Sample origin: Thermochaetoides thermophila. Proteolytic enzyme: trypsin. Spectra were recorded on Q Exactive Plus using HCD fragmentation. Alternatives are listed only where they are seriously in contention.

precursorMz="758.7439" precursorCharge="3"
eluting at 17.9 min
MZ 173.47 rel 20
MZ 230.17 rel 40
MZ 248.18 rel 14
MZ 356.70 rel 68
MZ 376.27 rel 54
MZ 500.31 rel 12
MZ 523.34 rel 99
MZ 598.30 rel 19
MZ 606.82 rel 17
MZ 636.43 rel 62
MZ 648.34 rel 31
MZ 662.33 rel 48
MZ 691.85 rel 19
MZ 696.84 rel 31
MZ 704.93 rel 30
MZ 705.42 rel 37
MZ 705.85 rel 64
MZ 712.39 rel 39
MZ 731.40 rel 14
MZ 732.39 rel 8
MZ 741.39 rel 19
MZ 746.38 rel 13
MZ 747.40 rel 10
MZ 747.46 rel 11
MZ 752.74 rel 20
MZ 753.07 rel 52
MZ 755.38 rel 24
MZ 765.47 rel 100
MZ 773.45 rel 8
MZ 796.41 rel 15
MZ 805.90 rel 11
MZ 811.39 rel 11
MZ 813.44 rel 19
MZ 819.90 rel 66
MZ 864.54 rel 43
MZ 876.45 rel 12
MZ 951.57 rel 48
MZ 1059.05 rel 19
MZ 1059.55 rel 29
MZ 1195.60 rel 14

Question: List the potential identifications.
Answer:
* (+229.16)-RNPDTPGGGNQSVEIFK(+229.16) (0.99)

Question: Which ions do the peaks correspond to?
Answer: 230.17 whole tag, 356.70 b4^2, 376.27 y1, 500.31 b2, 523.34 y2, 598.30 b10^2, 636.43 y3, 662.33 b11^2, 696.84 b12-H2O^2, 705.85 b12^2, 712.39 b4, 731.40 y12^2, 746.38 b13-H2O^2, 747.46 y4-H2O, 752.74 precursor-H2O^3, 753.07 precursor-NH3^3, 755.38 b13^2, 765.47 y4, 796.41 b5-NH3, 811.39 b14-NH3^2, 813.44 b5, 819.90 b14^2, 864.54 y5, 876.45 b15^2, 951.57 y6, 1195.60 b10

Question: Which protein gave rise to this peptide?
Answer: Uncharacterized protein (CTHT_0026480, G0S6J9, Chaetomium thermophilum), residues 354 to 370.

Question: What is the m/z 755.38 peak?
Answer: m/z 755.38 is b13^2: the first 13 residues (RNPDTPGGGNQSV), charge 2+.

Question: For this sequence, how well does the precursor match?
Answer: Theoretical m/z = 758.7463, thus error = -3.1 ppm.

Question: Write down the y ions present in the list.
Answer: y1, y2, y3, y4, y5, y6 and y12.